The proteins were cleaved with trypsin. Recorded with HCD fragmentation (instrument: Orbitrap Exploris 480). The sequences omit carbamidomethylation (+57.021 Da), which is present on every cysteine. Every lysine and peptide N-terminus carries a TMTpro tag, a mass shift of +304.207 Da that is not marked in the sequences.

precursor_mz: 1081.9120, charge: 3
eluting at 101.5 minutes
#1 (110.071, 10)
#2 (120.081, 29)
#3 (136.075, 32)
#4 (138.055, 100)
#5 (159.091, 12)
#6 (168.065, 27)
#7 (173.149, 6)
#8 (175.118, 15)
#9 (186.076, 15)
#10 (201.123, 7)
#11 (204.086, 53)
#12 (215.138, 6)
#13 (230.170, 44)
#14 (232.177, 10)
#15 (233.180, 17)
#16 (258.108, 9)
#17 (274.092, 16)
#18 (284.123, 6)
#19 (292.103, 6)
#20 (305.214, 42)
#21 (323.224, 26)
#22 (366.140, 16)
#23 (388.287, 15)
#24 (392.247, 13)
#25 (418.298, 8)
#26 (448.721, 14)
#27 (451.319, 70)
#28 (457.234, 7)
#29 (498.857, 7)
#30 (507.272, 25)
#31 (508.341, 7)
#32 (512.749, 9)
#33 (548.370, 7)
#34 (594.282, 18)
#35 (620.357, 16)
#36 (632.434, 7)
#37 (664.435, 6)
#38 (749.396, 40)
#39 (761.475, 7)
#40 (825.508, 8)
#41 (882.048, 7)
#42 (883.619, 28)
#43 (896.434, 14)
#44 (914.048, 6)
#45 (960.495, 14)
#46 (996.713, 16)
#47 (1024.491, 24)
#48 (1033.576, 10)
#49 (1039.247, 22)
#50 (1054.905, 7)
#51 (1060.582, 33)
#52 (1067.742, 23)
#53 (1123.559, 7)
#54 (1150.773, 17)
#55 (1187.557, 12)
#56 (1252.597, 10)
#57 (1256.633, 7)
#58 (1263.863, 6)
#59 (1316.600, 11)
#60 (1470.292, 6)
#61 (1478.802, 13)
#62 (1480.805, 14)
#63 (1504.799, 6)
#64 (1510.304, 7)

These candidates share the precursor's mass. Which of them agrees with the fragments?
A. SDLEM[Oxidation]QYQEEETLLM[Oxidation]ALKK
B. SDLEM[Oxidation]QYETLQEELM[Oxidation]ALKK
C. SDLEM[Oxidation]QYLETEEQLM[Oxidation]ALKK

Which one? B, SDLEM[Oxidation]QYETLQEELM[Oxidation]ALKK. b and y ion matches: 13 for A, 15 for B and 13 for C.

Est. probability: 0.99
Fragment annotation: 136.075 -> imm(Y); 305.214 -> intact tag; 392.247 -> b1; 451.319 -> y1; 498.857 -> y3++; 507.272 -> b2; 620.357 -> b3; 632.434 -> y6-CH4SO++; 664.435 -> y6++; 749.396 -> b4; 882.048 -> y10-CH4SO++; 883.619 -> y2; 896.434 -> b5; 914.048 -> y10++; 960.495 -> b6-CH4SO; 996.713 -> y3; 1024.491 -> b6; 1060.582 -> p-CH4SO+++; 1067.742 -> y4; 1123.559 -> b7-CH4SO; 1150.773 -> y5-CH4SO; 1187.557 -> b7; 1252.597 -> b8-CH4SO; 1263.863 -> y6-CH4SO; 1316.600 -> b8